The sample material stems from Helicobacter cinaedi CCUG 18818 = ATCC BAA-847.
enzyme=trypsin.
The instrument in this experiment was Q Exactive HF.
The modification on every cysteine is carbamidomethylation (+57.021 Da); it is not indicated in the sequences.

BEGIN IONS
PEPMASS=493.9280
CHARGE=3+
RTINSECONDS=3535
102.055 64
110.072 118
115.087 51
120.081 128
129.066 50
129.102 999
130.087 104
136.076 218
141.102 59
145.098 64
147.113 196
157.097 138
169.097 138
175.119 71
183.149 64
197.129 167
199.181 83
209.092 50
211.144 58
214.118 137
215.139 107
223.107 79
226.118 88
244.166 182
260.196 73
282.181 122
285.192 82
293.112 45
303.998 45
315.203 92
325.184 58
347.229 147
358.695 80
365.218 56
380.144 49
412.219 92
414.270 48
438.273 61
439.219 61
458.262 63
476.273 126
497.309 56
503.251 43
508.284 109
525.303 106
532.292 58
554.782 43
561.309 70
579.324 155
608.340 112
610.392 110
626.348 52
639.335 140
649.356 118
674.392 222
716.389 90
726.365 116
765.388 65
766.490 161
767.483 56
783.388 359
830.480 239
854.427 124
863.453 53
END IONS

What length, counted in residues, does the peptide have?
14 amino acid residues.

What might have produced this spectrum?
DKPALTAGSYESLK
Confidence: 99%

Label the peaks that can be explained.
129.102 is y1-H2O | 783.388 is y7 | 136.076 is immonium Y | 147.113 is y1 | 347.229 is y3 | 639.335 is y5 | 476.273 is y4 | 854.427 is y8 | 282.181 is internal-PAL | 726.365 is y6 | 608.340 is b6-H2O | 525.303 is b5 | 130.087 is y1-NH3 | 412.219 is b4 | 226.118 is b2-H2O | 260.196 is y2 | 102.055 is immonium E | 458.262 is y4-H2O | 497.309 is a5 | 626.348 is b6 | 380.144 is internal-SYE
Another precursor seems to contribute: GVGVIM(ox)VAPK (2+, m/z 493.79): 157.097 is b2 | 214.118 is b3 | 244.166 is y2 | 315.203 is y3 | 414.270 is y4 | 561.309 is y5 | 674.392 is y6 | 830.480 is y8